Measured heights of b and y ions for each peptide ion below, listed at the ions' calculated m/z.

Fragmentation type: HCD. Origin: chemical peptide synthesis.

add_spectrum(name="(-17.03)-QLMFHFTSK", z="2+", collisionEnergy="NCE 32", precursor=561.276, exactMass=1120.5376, ions=[(147.113,48,"y_1"),(225.123,9,"b_2"),(234.145,52,"y_2"),(310.164,26,"y_5(2+)"),(335.193,49,"y_3"),(356.164,54,"b_3"),(383.698,45,"y_6(2+)"),(449.218,37,"y_7(2+)"),(482.261,87,"y_4"),(503.232,3,"b_4"),(505.760,4,"y_8(2+)"),(619.320,100,"y_5"),(640.291,61,"b_5"),(766.388,61,"y_6"),(787.360,26,"b_6"),(888.407,21,"b_7"),(897.429,16,"y_7"),(975.439,7,"b_8")])

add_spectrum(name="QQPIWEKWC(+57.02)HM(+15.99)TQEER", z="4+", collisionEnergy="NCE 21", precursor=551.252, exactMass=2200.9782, ions=[(257.124,7,"b_2"),(304.162,2,"y_2"),(517.222,4,"y_11(3+)"),(579.249,22,"y_12(3+)"),(616.943,4,"y_13(3+)"),(646.761,2,"y_9(2+)"),(649.294,100,"y_14(3+)"),(868.369,4,"y_12(2+)")])